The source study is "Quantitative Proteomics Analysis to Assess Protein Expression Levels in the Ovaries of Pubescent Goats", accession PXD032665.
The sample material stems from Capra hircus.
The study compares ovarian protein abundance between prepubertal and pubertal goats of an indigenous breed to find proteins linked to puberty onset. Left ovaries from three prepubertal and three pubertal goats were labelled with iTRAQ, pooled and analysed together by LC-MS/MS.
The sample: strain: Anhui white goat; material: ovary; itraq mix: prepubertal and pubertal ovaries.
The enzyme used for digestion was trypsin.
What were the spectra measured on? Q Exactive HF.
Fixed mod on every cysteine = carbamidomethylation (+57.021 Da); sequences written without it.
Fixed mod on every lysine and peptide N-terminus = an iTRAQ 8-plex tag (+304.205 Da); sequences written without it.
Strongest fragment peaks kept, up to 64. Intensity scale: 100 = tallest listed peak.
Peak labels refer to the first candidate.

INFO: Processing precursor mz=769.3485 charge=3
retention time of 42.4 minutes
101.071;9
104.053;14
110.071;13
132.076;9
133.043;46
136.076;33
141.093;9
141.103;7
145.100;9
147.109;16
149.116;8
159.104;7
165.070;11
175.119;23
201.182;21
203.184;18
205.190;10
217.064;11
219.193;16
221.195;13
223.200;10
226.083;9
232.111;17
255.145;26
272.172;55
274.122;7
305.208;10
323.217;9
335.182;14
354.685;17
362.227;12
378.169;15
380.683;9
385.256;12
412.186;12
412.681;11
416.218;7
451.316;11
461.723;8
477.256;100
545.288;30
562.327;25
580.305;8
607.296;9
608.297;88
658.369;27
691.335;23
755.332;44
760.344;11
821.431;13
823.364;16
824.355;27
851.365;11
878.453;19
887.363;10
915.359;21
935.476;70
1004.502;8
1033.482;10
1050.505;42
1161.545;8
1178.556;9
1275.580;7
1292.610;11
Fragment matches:
477.256 → b2
608.297 → b3
935.476 → y8
272.172 → y2
133.043 → immonium C(cam)
755.332 → b4
1050.505 → y9
136.076 → immonium Y
545.288 → y4
658.369 → y5
255.145 → y2-NH3
175.119 → y1
691.335 → b4-CH4SO
915.359 → b5
878.453 → y7
104.053 → immonium M
821.431 → y6
385.256 → y3
851.365 → b5-CH4SO
1292.610 → y11
1033.482 → y9-NH3
101.071 → immonium Q
1178.556 → y10
1161.545 → y10-NH3
580.305 → a3
1275.580 → y11-NH3
274.122 → int(LC)
Hits: {"GDMM(ox)CVNQN(deam)GGYLCIPR": "98%"}
PTMs: oxidation on M4 and deamidation on N9
Molecular formula: C87[13C]7H152N27[15N]O31S4
Calculated monoisotopic mass: 2305.0266 Da
Precursor mass error: -1.3 ppm
Matched intensity: 63%
Bond coverage: 15 of 16
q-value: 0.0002
Organism: Capra hircus
Order taken from the database: G1-D2